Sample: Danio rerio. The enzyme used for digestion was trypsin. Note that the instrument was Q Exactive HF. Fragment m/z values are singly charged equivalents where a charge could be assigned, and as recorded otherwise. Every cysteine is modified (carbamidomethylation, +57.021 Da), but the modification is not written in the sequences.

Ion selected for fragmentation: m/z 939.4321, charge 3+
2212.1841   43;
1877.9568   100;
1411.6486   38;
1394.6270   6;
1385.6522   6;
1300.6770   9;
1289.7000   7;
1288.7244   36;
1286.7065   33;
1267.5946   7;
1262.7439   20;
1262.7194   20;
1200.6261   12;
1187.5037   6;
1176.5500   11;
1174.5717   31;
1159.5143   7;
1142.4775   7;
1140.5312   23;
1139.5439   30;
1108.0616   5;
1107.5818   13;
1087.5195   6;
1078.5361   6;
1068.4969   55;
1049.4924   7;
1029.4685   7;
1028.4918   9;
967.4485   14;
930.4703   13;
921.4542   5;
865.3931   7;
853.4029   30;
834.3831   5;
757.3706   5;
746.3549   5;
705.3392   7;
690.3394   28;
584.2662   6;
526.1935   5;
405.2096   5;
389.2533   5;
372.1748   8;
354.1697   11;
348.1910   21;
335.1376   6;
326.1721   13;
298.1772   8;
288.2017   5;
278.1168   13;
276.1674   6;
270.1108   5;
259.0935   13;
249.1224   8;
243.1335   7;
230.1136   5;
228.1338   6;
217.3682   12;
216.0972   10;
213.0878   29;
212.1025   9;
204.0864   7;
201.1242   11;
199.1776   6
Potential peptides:
- EEILENWNMFVGSQATNYGEDLTR [0.99]
Modifications: none
Formula: C122H182N32O43S
Calculated monoisotopic mass: 2815.2759 Da
Precursor error: -0.5 ppm
Share of listed intensity explained: 29%
Bonds covered: 12 of 23
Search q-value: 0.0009
Protein match: Reticulocalbin 1, EF-hand calcium-binding domain (rcn1, F1R369)
Protein's organism: Danio rerio
Neutral mass: 2815.274 Da
Order not fixed by the main ion series: L4-M9, F10-V11, G12-S13, G19-D21, T23-R24
Assigned peaks:
b2	259.0935
y2	276.1674
int. NYG	335.1376
b3-H2O	354.1697
b3	372.1748
y3	389.2533
y6	690.3394
y7	853.4029
y8	967.4485
y9	1068.4969
y10	1139.5439
b9-NH3	1142.4775
b9	1159.5143
y11	1267.5946
y13-NH3	1394.6270
y13	1411.6486